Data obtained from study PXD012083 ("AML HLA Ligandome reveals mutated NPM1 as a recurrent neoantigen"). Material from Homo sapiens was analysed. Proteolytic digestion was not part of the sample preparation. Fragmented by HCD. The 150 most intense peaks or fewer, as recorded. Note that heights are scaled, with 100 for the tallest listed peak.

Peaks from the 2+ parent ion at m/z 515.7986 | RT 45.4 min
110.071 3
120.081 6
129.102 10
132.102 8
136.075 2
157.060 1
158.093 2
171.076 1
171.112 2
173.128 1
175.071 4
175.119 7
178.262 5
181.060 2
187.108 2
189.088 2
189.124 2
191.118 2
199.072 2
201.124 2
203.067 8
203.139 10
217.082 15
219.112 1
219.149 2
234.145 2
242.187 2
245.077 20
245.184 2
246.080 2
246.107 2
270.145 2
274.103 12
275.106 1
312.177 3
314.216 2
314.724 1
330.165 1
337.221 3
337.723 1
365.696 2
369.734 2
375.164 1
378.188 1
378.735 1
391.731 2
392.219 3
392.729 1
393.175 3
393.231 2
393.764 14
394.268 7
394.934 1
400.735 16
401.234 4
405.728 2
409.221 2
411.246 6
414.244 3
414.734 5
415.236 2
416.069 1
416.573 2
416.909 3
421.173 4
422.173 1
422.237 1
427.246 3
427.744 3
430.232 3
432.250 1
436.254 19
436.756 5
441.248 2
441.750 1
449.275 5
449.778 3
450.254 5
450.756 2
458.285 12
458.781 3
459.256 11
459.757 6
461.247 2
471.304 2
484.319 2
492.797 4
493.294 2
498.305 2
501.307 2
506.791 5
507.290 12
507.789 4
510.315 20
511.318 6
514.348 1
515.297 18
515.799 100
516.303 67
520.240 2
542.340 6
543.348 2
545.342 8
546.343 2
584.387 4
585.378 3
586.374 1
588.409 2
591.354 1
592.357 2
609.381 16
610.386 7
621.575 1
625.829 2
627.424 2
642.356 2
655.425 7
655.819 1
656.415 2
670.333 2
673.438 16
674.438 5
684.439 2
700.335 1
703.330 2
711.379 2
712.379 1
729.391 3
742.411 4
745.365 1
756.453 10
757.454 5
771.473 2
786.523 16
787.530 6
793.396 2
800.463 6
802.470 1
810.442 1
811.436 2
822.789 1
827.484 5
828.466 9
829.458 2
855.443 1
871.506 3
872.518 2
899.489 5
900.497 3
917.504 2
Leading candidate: DELKRSVAL (almost certain, 99%)
Mods: none
Precursor error: +0.8 ppm
Matched intensity: 53%
Cleavages seen: 8 of 8
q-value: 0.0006
Species: Homo sapiens
Identified fragments: y1 at 132.102; y2 at 203.139; a2 at 217.082; b2 at 245.077; b2+i at 246.080; a3 at 330.165; y6²⁺ at 337.221; y6²⁺+i at 337.723; y7²⁺ at 393.764; y7²⁺+i at 394.268; b7-H2O²⁺ at 405.728; internal RSVA at 414.244; b7²⁺ at 414.734; b7²⁺+i at 415.236; b8-H2O²⁺ at 441.248; b8-H2O²⁺+i at 441.750; y8-H2O²⁺ at 449.275; y8-H2O²⁺+i at 449.778; b8²⁺ at 450.254; b8²⁺+i at 450.756; y8²⁺ at 458.285; internal KRSV at 471.304; precursor-H2O²⁺ at 506.791; precursor-NH3²⁺ at 507.290; precursor-NH3²⁺+i at 507.789; precursor²⁺ at 515.799; precursor²⁺+i at 516.303; y5 at 545.342; y5+i at 546.343; b5 at 642.356; y6-H2O at 655.425; y6-NH3 at 656.415; y6 at 673.438; y6+i at 674.438; b6-H2O at 711.379; b6-H2O+i at 712.379; b6 at 729.391; y7 at 786.523; y7+i at 787.530; a7 at 800.463; b7-H2O at 810.442; b7-NH3 at 811.436; b7 at 828.466; a8 at 871.506; b8 at 899.489; b8+i at 900.497